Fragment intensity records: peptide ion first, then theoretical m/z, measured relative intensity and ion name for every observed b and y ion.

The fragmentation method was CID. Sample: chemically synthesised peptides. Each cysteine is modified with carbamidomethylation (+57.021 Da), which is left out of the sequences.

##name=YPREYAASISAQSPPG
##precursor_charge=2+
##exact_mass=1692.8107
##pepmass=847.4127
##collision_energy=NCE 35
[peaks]
• 270.1448 — 38 "y3"
• 357.1768 — 13 "y4"
• 485.2354 — 2 "y5"
• 546.2671 — 2 "b4"
• 556.2725 — 4 "y6"
• 643.3046 — 14 "y7"
• 669.3279 — 3 "b12++"
• 709.3304 — 7 "b5"
• 712.8439 — 8 "b13++"
• 756.3887 — 6 "y8"
• 761.3702 — 14 "b14++"
• 765.8810 — 1 "y15++"
• 780.3675 — 11 "b6"
• 809.8966 — 2 "b15++"
• 851.4046 — 4 "b7"
• 914.4578 — 3 "y10"
• 938.4366 — 11 "b8"
• 985.4949 — 3 "y11"
• 1051.5208 — 46 "b9"
• 1138.5527 — 10 "b10"
• 1148.5582 — 1 "y12"
• 1209.5898 — 13 "b11"
• 1337.6484 — 36 "b12"
• 1424.6804 — 100 "b13"

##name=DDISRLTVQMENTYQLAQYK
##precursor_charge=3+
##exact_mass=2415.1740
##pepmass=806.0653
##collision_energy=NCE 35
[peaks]
• 310.1761 — 27 "y2"
• 311.6816 — 5 "y5++"
• 344.1452 — 2 "b3"
• 375.7109 — 2 "y6++"
• 401.2087 — 2 "b7++"
• 431.1772 — 2 "b4"
• 438.2347 — 39 "y3"
• 457.2425 — 2 "y7++"
• 507.7664 — 2 "y8++"
• 509.2718 — 51 "y4"
• 514.7722 — 12 "b9++"
• 564.7878 — 7 "y9++"
• 580.2924 — 15 "b10++"
• 587.2784 — 15 "b5"
• 622.3559 — 37 "y5"
• 629.3091 — 7 "y10++"
• 644.8137 — 37 "b11++"
• 694.8294 — 22 "y11++"
• 700.3624 — 15 "b6"
• 701.8352 — 22 "b12++"
• 750.4145 — 100 "y6"
• 752.3590 — 56 "b13++"
• 758.8586 — 29 "y12++"
• 833.8907 — 10 "b14++"
• 858.9167 — 5 "y14++"
• 897.9200 — 15 "b15++"
• 900.4785 — 37 "b8"
• 913.4778 — 46 "y7"
• 915.4587 — 17 "y15++"
• 954.4620 — 66 "b16++"
• 989.9806 — 59 "b17++"
• 993.5093 — 7 "y16++"
• 1014.5255 — 17 "y8"
• 1028.5371 — 24 "b9"
• 1037.0253 — 17 "y17++"
• 1054.0099 — 66 "b18++"
• 1093.5674 — 5 "y18++"
• 1128.5684 — 24 "y9"
• 1135.5415 — 46 "b19++"
• 1151.0808 — 2 "y19++"
• 1159.5776 — 10 "b10"
• 1257.6110 — 10 "y10"
• 1288.6201 — 10 "b11"
• 1388.6515 — 2 "y11"
• 1402.6631 — 5 "b12"

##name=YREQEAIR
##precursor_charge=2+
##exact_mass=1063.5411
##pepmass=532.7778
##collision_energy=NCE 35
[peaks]
• 175.1190 — 49 "y1"
• 288.2030 — 9 "y2"
• 289.1401 — 2 "b4++"
• 320.1717 — 22 "b2"
• 353.6614 — 3 "b5++"
• 359.2401 — 95 "y3"
• 389.1799 — 10 "b6++"
• 445.7220 — 1 "b7++"
• 449.2143 — 19 "b3"
• 451.2462 — 14 "y7++"
• 488.2827 — 15 "y4"
• 577.2729 — 11 "b4"
• 616.3413 — 42 "y5"
• 706.3155 — 91 "b5"
• 745.3839 — 93 "y6"
• 777.3526 — 63 "b6"
• 890.4366 — 100 "b7"

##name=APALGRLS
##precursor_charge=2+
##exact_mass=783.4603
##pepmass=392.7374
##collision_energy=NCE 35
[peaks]
• 169.0972 — 16 "b2"
• 219.1339 — 1 "y2"
• 240.1343 — 12 "b3"
• 283.6741 — 1 "b6++"
• 308.6925 — 7 "y6++"
• 340.2161 — 9 "b7++"
• 353.2183 — 18 "b4"
• 357.2189 — 100 "y7++"
• 375.2350 — 4 "y3"
• 432.2565 — 50 "y4"
• 545.3406 — 24 "y5"
• 566.3409 — 2 "b6"
• 616.3777 — 44 "y6"
• 679.4250 — 1 "b7"
• 713.4304 — 2 "y7"

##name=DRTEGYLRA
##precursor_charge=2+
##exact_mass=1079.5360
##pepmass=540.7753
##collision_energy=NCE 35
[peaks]
• 272.1353 — 2 "b2"
• 359.2401 — 1 "y3"
• 483.2618 — 100 "y8++"
• 496.2514 — 11 "b8++"
• 502.2256 — 18 "b4"
• 522.3035 — 4 "y4"
• 559.2471 — 1 "b5"
• 579.3250 — 12 "y5"
• 708.3675 — 4 "y6"
• 722.3104 — 6 "b6"
• 809.4152 — 9 "y7"
• 835.3945 — 5 "b7"

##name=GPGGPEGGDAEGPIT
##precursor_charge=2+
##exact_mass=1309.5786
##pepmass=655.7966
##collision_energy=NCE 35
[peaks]
• 269.1244 — 6 "b4"
• 330.2024 — 8 "y3"
• 387.2238 — 36 "y4"
• 495.2198 — 19 "b6"
• 516.2664 — 13 "y5"
• 552.2413 — 6 "b7"
• 587.3035 — 26 "y6"
• 609.2627 — 6 "b8"
• 702.3304 — 4 "y7"
• 724.2897 — 15 "b9"
• 759.3519 — 4 "y8"
• 795.3268 — 21 "b10"
• 816.3734 — 15 "y9"
• 924.3694 — 100 "b11"
• 981.3908 — 47 "b12"
• 1042.4688 — 6 "y11"
• 1099.4902 — 2 "y12"
• 1191.5277 — 19 "b14"

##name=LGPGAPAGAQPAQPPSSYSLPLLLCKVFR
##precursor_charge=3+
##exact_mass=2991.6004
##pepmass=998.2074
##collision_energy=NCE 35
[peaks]
• 396.2242 — 6 "b5"
• 564.3140 — 2 "b7"
• 573.3468 — 4 "y9++"
• 692.3726 — 2 "b9"
• 709.3814 — 3 "y5"
• 798.4525 — 1 "y13++"
• 820.4312 — 6 "b10"
• 822.4655 — 4 "y6"
• 890.4949 — 4 "y15++"
• 935.5495 — 2 "y7"
• 939.0213 — 45 "y16++"
• 988.5211 — 1 "b12"
• 1038.5692 — 2 "y18++"
• 1087.0956 — 38 "y19++"
• 1116.5796 — 15 "b13"
• 1145.6864 — 11 "y9"
• 1151.1249 — 2 "y20++"
• 1186.6434 — 4 "y21++"
• 1215.1542 — 12 "y22++"
• 1250.6727 — 5 "y23++"
• 1299.1991 — 100 "y24++"
• 1334.7177 — 2 "y25++"
• 1345.8025 — 2 "y11"
• 1363.2284 — 2 "y26++"
• 1877.0354 — 1 "y16"

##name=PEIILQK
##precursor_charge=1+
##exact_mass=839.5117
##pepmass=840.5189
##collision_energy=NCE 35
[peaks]
• 275.1714 — 5 "y2"
• 340.1867 — 61 "b3"
• 388.2554 — 37 "y3"
• 453.2708 — 69 "b4"
• 501.3395 — 30 "y4"
• 566.3548 — 79 "b5"
• 614.4236 — 62 "y5"
• 694.4134 — 100 "b6"
• 743.4662 — 4 "y6"

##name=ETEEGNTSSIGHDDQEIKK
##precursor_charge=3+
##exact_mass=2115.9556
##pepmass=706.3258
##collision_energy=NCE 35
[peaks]
• 259.1708 — 6 "y4++"
• 323.2001 — 3 "y5++"
• 388.2918 — 1 "y3"
• 438.2271 — 2 "y7++"
• 506.7565 — 2 "y8++"
• 535.2673 — 13 "y9++"
• 591.8093 — 5 "y10++"
• 635.3253 — 10 "y11++"
• 645.3930 — 2 "y5"
• 660.2471 — 1 "b6"
• 679.2787 — 24 "b13++"
• 729.3652 — 27 "y13++"
• 786.3867 — 16 "y14++"
• 814.8973 — 100 "y15++"
• 879.4186 — 37 "y16++"
• 935.3589 — 4 "b9"
• 943.9399 — 23 "y17++"
• 985.9323 — 1 "b18++"
• 994.4638 — 2 "y18++"
• 1012.5058 — 1 "y8"